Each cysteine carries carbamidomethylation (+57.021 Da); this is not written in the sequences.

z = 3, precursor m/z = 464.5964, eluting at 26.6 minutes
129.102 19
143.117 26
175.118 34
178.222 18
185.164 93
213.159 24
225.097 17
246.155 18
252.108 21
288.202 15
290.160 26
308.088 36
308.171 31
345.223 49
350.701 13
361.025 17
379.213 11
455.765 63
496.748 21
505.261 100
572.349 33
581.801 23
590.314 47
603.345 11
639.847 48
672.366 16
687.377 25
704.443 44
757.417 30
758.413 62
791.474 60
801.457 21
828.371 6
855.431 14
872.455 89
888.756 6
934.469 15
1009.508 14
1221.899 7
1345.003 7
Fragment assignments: 175.118 -> y1 +R | 246.155 -> y2 +A | 345.223 -> y3 +V | 572.349 -> y5 +NI | 687.377 -> y6 +D | 758.413 -> y7 +A | 872.455 -> y8 +N | 1009.508 -> y9 +H | 505.261 -> y9^2+ | 590.314 -> y11^2+ +GL | 639.847 -> y12^2+ +V | 213.159 -> b2 +IV | 934.469 -> b9 | 855.431 -> y8-NH3 | 496.748 -> y9-NH3^2+ | 581.801 -> y11-NH3^2+ | 185.164 -> a2 | 252.108 -> internal HN | 308.171 -> internal GLH
Plausible peptides: {"IVGLHNADNIVAR": "99%"}
Modifications: none | Elemental formula: C60H102N20O18 | Theoretical neutral mass: 1390.7681 Da | Share of listed intensity explained: 62% | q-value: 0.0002 | Protein: Pre-mycofactocin glycosyltransferase (mftF, A0QSC1) | Protein positions: 192-204 | Taxon: Mycolicibacterium smegmatis | Precursor neutral mass: 1390.767 Da

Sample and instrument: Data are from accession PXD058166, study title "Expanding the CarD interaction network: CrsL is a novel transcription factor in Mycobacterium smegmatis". This one is from Mycolicibacterium smegmatis. Recorded for this sample: material: cells; genotype: wild type (untagged); time: stationary phase (24 h); medium: Middlebrook 7H9 with 0.2% glycerol and 0.05% Tween 80; extract: anti-FLAG immunoprecipitation eluate. The digesting enzyme was trypsin. Peptides were fragmented with HCD and the spectra were recorded on Orbitrap Fusion Lumos.